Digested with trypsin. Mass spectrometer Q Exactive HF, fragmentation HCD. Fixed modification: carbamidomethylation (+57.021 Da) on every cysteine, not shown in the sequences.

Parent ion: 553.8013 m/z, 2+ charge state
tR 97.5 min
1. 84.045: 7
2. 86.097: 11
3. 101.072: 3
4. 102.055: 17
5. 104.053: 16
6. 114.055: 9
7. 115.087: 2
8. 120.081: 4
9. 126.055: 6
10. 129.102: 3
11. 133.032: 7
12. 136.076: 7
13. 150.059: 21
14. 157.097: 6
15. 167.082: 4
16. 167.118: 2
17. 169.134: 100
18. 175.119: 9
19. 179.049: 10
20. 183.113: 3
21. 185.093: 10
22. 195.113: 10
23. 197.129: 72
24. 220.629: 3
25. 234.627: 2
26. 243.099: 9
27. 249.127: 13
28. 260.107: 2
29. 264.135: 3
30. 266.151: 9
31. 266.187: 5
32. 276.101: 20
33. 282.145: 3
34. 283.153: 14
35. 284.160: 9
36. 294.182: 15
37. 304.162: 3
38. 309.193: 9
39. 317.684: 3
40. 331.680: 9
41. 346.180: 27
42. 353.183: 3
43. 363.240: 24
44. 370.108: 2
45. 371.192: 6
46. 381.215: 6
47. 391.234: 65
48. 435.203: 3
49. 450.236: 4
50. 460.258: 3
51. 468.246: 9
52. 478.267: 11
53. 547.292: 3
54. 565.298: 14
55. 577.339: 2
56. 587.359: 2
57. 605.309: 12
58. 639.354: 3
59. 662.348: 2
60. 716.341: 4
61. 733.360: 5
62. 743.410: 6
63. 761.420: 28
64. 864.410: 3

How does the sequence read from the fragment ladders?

For precursor m/z 553.8013 and charge 2+: neutral mass 1105.588 Da.

With water plus a proton (19.018) as the starting point, the y ladder from the C-terminus reads:
y1 150.059: +131.041 = M
y2 249.127: +99.068 = V
y3 346.180: +97.053 = P
y? 639.354: +293.174 = a mass that would fit H + R
How far from the last y ion to MH+? 467.24 = an unassigned stretch

b ions, from the N-terminus, starting at a proton (1.007):
b2 185.093: +184.086 = a mass that would fit P + S
b3 284.160: +99.067 = V
b4 371.192: +87.032 = S
b5 468.246: +97.054 = P
b6 565.298: +97.052 = P
b7 662.348: +97.050 = P
b8 761.420: +99.072 = V
Last b -> MH+ - H2O (whole peptide): 327.16 = an unassigned stretch

That gives <gap 184.086>VSPPPVPVM; these steps do not settle the rest.

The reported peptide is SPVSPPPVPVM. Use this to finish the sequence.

SP weighs 184.085, for the gap of 184.086.
Total: 1105.584 Da calculated, 1105.588 Da from the precursor.

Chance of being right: 95%
Peaks accounted for: 104.053 M immonium; 150.059 y1; 157.097 a2; 167.082 b2-H2O; 185.093 b2; 249.127 y2; 264.135 int SPP-H2O; 266.151 b3-H2O; 282.145 int SPP; 284.160 b3; 294.182 int PPV; 346.180 y3; 353.183 b4-H2O; 371.192 b4; 381.215 int PVSP; 391.234 int PPPV; 450.236 b5-H2O; 468.246 b5; 478.267 int PVSPP; 547.292 b6-H2O; 565.298 b6; 587.359 int PPPVPV; 639.354 y6; 662.348 b7; 743.410 b8-H2O; 761.420 b8